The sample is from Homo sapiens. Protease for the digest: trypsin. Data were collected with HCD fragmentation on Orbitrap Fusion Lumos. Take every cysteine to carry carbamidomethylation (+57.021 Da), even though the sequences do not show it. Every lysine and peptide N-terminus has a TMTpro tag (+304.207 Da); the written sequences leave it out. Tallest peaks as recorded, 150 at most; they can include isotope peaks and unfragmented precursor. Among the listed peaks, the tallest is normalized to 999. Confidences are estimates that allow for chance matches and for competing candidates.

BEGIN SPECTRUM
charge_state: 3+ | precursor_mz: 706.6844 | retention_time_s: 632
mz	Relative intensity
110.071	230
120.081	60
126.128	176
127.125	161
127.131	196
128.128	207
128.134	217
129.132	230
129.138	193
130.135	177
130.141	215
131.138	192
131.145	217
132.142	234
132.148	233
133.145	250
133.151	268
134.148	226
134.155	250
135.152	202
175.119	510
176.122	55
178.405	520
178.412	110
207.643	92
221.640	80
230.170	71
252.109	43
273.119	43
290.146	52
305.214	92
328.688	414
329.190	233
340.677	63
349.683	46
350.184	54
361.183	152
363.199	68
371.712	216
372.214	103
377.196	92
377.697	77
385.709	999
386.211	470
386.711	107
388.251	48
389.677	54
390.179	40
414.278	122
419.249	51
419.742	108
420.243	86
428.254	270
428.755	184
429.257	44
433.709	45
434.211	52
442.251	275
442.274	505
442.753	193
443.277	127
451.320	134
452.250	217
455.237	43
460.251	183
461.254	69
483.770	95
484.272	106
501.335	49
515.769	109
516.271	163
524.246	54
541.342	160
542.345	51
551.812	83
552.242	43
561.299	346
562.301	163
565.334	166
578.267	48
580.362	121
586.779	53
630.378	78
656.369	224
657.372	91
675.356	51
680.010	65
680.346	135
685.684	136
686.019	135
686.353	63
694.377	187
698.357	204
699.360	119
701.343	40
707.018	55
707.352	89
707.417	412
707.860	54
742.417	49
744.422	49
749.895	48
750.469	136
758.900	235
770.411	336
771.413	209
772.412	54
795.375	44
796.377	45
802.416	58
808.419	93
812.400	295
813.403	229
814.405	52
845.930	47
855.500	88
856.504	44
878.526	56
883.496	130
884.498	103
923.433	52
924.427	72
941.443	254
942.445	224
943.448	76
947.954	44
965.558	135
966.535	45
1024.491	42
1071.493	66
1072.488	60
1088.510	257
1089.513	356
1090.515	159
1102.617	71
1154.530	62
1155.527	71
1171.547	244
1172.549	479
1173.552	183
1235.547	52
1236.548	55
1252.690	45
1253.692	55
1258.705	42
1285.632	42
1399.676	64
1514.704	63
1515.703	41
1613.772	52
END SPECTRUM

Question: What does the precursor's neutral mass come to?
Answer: M = (m/z − 1.00728) × 3 = 2117.031 Da.

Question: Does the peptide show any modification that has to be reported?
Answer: Yes, it bears oxidation on M6.

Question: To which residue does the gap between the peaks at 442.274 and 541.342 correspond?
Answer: The two peaks differ by 99.068; this matches valine (V), residue mass 99.068.

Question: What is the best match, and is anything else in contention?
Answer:
1) HVDNIM(ox)FENHTVADR: very strong, 99%

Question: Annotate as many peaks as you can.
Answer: 175.119 y1, 290.146 y2, 361.183 y3, 460.251 y4, 561.299 y5, 698.357 y6, 349.683 y6²⁺, 812.400 y7, 941.443 y8, 1088.510 y9, 1235.547 y10, 442.274 b1, 221.640 b1²⁺, 541.342 b2, 656.369 b3, 328.688 b3²⁺, 770.411 b4, 385.709 b4²⁺, 883.496 b5, 442.251 b5²⁺, 515.769 b6²⁺, 273.119 y2-NH3, 680.346 y6-H2O, 340.677 y6-H2O²⁺, 795.375 y7-NH3, 923.433 y8-H2O, 1071.493 y9-NH3, 1171.547 y10-CH4SO, 377.196 b4-NH3²⁺, 966.535 b6-CH4SO, 414.278 a1, 742.417 a4, 855.500 a5, 252.109 NH internal, 110.071 imm. H, 120.081 imm. F, 305.214 intact tag, 126.128 reporter ion, 127.125 reporter ion, 127.131 reporter ion, 128.128 reporter ion, 128.134 reporter ion, 129.132 reporter ion, 129.138 reporter ion, 130.135 reporter ion, 130.141 reporter ion, 131.138 reporter ion, 131.145 reporter ion, 132.142 reporter ion, 132.148 reporter ion, 133.145 reporter ion, 133.151 reporter ion, 134.148 reporter ion, 134.155 reporter ion, 135.152 reporter ion, 176.122 y1 M+1, 329.190 b3²⁺ M+1, 377.697 b4-NH3²⁺ M+1, 386.211 b4²⁺ M+1, 386.711 b4²⁺ M+2, 442.753 b5²⁺ M+1, 443.277 b1 M+1, 461.254 y4 M+1, 542.345 b2 M+1, 562.301 y5 M+1, 657.372 b3 M+1, 699.360 y6 M+1, 771.413 b4 M+1, 772.412 b4 M+2, 796.377 y7-NH3 M+1, 813.403 y7 M+1, 814.405 y7 M+2, 856.504 a5 M+1, 884.498 b5 M+1, 942.445 y8 M+1, 943.448 y8 M+2, 1072.488 y9-NH3 M+1, 1236.548 y10 M+1